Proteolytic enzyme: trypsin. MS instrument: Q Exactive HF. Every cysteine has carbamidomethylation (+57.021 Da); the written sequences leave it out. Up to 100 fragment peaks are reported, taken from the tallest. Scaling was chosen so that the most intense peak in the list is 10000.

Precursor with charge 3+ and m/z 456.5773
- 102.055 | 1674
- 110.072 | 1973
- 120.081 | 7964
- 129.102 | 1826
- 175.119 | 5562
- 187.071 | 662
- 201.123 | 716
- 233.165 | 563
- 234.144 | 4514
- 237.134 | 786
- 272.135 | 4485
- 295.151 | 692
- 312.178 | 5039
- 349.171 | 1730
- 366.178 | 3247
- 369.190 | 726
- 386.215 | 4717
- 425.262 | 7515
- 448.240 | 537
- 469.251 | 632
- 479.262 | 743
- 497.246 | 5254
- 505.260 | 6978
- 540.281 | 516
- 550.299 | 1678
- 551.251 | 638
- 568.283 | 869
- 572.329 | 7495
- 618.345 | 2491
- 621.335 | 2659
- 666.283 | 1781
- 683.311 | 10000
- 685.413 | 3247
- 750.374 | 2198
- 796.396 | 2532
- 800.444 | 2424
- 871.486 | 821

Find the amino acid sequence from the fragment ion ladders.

Precursor record: m/z 456.5773 | charge 3+ | neutral mass 1366.710 Da.

Take water plus a proton (19.018) as the start and read the y series from the C-terminus:
y1 175.119: +156.101 = R
y2 312.178: +137.059 = H
y3 425.262: +113.084 = L/I
y4 572.329: +147.067 = F
y5 685.413: +113.084 = L/I
y6 800.444: +115.031 = D
y7 871.486: +71.042 = A
Gap from the last y ion to MH+: 496.23 = an unread stretch

b ions in order from the N-terminus, measured from a proton (1.007):
b2 272.135: +271.128 = a gap that fits D + R (order open)
b3 369.190: +97.055 = P
b4 497.246: +128.056 = Q
b5 568.283: +71.037 = A
b6 683.311: +115.028 = D
b7 796.396: +113.085 = L/I

Together the steps give (271.128 Da)PQADLFLHR, with each open stretch written as its mass. L is written for L/I.

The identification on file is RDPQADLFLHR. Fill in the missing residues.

271.128 = RD (calculated 271.128)
Its calculated mass is 1366.711 Da, and the precursor gives 1366.710.

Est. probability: 0.99
Assignments: 683.311 is b6 | 120.081 is immonium F | 425.262 is y3 | 572.329 is y4 | 175.119 is y1 | 497.246 is b4 | 312.178 is y2 | 272.135 is b2 | 685.413 is y5 | 796.396 is b7 | 800.444 is y6 | 110.072 is immonium H | 666.283 is b6-NH3 | 568.283 is b5 | 871.486 is y7 | 369.190 is b3 | 295.151 is y2-NH3 | 187.071 is int AD | 551.251 is b5-NH3 | 469.251 is a4 | 540.281 is y9-NH3(2+)
Probably co-isolated: VHEIAAELGVDSK, charge 3, m/z 456.58; its peaks: 234.144 is y2 | 237.134 is b2 | 349.171 is y3 | 366.178 is b3 | 448.240 is y4 | 479.262 is b4 | 505.260 is y5 | 550.299 is b5 | 618.345 is y6 | 621.335 is b6 | 750.374 is b7